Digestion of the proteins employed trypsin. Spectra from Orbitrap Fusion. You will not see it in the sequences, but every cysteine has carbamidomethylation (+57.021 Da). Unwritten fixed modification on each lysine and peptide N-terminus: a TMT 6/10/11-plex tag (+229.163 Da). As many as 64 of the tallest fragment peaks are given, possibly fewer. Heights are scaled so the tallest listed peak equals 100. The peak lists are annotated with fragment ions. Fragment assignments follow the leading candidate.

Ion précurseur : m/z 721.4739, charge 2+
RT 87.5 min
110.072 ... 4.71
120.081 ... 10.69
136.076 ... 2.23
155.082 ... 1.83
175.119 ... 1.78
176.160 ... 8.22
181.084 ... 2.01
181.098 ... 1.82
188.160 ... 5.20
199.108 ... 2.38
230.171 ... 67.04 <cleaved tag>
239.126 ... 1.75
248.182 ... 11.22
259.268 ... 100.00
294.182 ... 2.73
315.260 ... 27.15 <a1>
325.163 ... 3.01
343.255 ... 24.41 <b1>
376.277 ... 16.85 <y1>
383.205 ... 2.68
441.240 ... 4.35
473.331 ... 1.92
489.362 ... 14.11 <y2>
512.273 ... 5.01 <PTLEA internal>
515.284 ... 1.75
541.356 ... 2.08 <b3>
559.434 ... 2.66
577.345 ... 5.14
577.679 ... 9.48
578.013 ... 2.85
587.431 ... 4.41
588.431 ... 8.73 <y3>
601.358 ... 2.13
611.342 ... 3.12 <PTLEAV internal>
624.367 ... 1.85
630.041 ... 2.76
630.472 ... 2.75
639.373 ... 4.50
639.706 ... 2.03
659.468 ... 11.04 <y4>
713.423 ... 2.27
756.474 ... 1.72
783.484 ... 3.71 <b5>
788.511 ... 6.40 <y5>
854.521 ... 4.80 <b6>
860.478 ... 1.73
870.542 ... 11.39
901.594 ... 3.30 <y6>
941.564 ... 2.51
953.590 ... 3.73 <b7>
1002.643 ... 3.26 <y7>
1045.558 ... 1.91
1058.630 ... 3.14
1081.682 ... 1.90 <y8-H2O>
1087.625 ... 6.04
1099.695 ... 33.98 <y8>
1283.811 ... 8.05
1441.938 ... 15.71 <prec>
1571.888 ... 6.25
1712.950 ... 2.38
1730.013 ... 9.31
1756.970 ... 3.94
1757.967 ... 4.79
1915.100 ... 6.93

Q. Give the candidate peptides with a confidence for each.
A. IPTLEAVLK [high, 99%]

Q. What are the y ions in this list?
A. y1, y2, y3, y4, y5, y6, y7 and y8.